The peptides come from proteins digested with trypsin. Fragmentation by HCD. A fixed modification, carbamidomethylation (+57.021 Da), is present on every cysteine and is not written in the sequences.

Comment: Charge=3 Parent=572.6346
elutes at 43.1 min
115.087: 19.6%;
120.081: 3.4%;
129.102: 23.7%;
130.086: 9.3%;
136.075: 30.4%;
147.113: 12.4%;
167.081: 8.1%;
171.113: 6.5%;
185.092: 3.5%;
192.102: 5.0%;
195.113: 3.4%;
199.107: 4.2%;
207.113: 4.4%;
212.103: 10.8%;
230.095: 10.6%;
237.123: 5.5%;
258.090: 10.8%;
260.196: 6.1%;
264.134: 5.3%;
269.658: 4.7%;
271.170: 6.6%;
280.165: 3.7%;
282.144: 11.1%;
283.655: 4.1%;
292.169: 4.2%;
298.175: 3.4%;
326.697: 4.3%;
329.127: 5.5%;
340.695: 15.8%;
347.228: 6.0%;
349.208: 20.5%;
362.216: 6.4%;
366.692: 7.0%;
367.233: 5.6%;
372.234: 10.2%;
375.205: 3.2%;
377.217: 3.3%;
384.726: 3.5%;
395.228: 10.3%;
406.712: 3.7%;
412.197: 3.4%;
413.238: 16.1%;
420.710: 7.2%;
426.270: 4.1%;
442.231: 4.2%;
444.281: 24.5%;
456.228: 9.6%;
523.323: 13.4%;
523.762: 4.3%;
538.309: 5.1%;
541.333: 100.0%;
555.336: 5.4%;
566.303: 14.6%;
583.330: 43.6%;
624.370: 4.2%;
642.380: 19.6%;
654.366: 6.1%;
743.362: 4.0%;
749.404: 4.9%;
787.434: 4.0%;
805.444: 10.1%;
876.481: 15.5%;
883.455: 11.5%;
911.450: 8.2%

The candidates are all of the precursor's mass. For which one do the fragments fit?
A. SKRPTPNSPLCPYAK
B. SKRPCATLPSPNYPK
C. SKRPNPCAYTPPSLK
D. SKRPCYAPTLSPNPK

C fits best. b and y ions that find a matching peak: 2 for A, 2 for B, 16 for C and 2 for D.

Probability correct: 99%
What each peak is:
m/z 129.10: y1-H2O
m/z 130.09: y1-NH3
m/z 136.08: imm. Y
m/z 147.11: y1
m/z 167.08: internal-PS-H2O
m/z 185.09: internal-PS
m/z 195.11: internal-PP
m/z 199.11: b2-NH3
m/z 212.10: internal-PN
m/z 230.10: internal-PC-CO
m/z 258.09: internal-PC
m/z 260.20: y2
m/z 264.13: internal-PPS-H2O
m/z 271.17: y5^2
m/z 280.17: internal-PSL-H2O
m/z 282.14: internal-PPS
m/z 283.66: b5-NH3^2
m/z 292.17: b5^2
m/z 298.18: internal-PSL
m/z 329.13: internal-PCA
m/z 340.70: b6^2
m/z 347.23: y3
m/z 372.23: b3
m/z 395.23: internal-PPSL
m/z 412.20: b7-NH3^2
m/z 420.71: b7^2
m/z 426.27: y4-H2O
m/z 444.28: y4
m/z 456.23: b8^2
m/z 523.32: y5-H2O
m/z 541.33: y5
m/z 555.34: a5
m/z 566.30: b5-NH3
m/z 583.33: b5
m/z 624.37: y6-H2O
m/z 642.38: y6
m/z 787.43: y7-H2O
m/z 805.44: y7
m/z 876.48: y8
m/z 883.46: a8
m/z 911.45: b8